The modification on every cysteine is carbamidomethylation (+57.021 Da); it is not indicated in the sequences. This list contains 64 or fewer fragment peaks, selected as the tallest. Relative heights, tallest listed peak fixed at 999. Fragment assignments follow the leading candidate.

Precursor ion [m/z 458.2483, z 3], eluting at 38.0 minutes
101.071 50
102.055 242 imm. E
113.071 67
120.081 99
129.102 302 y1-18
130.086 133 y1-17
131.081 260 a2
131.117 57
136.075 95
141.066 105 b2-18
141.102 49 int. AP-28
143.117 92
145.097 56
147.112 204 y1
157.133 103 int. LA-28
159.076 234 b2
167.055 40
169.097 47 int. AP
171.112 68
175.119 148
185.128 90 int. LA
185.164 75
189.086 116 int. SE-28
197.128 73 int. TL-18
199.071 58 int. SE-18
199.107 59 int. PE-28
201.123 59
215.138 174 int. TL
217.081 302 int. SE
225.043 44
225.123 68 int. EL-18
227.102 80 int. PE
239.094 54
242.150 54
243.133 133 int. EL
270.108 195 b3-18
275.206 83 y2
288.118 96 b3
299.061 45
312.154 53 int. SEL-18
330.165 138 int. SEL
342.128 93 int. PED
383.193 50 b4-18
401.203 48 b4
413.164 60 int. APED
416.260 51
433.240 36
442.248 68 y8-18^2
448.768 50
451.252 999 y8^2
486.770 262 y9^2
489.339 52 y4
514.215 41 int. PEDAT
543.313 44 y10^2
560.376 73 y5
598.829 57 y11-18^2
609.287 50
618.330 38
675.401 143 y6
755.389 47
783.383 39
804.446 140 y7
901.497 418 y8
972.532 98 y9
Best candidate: ASELAPEDATLKK
Conf.: 0.99
Other candidates: -
Molecular formula: C59H101N15O22
Calculated mass: 1371.7246 Da
Error: -1.1 ppm
Matched intensity: 81%
Source protein: Metallo-beta-lactamase domain-containing protein (AXG93_3960s1260, A0A176VJW4)
Precursor neutral mass: 1371.723 Da
Residues whose order the peaks leave open: A1-S2, T10-L11

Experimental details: Source organism: Marchantia polymorpha. Conditions of this sample: run type: fraction series; material: thallus with rhizoids; pooled conditions: Tak-1, Tak-2, Mpfer-1, Mpmri-1; extract: strong cation exchange fractionation; fraction: SCX fraction 6. Proteins were proteolysed with trypsin. The spectra come from Q Exactive Plus, and fragmentation was by HCD.